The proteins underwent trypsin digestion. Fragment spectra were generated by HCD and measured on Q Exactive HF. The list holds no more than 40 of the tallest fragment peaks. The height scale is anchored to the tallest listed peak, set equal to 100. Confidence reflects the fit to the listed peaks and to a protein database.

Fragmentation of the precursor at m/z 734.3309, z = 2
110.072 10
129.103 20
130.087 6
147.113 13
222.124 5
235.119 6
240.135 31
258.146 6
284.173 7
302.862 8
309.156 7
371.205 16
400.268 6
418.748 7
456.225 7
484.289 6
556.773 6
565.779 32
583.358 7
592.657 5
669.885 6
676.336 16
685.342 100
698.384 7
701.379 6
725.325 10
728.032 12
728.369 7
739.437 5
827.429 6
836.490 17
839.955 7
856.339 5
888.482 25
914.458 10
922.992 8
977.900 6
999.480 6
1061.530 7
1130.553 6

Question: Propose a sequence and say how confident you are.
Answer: [Gln->pyro-Glu]-QKS[Phospho]FSEDVISHK
Estimated confidence: high
Runners-up: none in contention

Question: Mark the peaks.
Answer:
- parent-H3PO4^2, 685.342
- y10-H3PO4^2, 565.779
- b2, 240.135
- y1-H2O, 129.103
- y3, 371.205
- y1, 147.113
- imm H, 110.072
- y8, 914.458
- parent-H2O^2, 725.325
- y9, 1061.530
- y2, 284.173
- y6, 698.384
- b3-H3PO4, 309.156
- y5, 583.358
- b4-H3PO4, 456.225
- y7, 827.429
- y1-NH3, 130.087
- y10-H3PO4, 1130.553
- y4, 484.289
- b9-H3PO4, 999.480
- b2-H2O, 222.124